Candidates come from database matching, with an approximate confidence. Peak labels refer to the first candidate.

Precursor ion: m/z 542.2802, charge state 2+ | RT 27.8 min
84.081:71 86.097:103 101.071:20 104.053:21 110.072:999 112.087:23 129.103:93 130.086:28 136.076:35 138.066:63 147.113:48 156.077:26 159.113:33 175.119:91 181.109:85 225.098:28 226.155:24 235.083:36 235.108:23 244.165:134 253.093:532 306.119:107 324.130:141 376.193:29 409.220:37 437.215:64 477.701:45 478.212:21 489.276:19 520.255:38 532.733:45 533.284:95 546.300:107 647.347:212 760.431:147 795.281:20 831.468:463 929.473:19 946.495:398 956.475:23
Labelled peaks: 175.119: y1; 376.193: y3; 489.276: y4; 546.300: y5; 647.347: y6; 760.431: y7; 831.468: y8; 946.495: y9; 253.093: b2; 324.130: b3; 437.215: b4; 929.473: y9-NH3; 235.083: b2-H2O; 306.119: b3-H2O; 520.255: b5-H2O; 225.098: a2; 409.220: a4; 86.097: imm. L/I; 110.072: imm. H; 112.087: imm. R-NH3
Candidate sequences:
#1 HDALTGLSNR (confidence 0.99)
Modifications: none; Formula: C44H74N16O16; Calculated monoisotopic mass: 1082.5469 Da; Precursor error: -0.9 ppm; Matched intensity: 79%

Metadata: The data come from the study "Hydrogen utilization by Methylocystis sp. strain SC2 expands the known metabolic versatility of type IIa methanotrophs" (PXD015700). The sample under study is from Methylocystis hydrogenophila. Conditions of this sample: strain: SC2; material: cells. enzyme=trypsin. Data acquired on Q Exactive.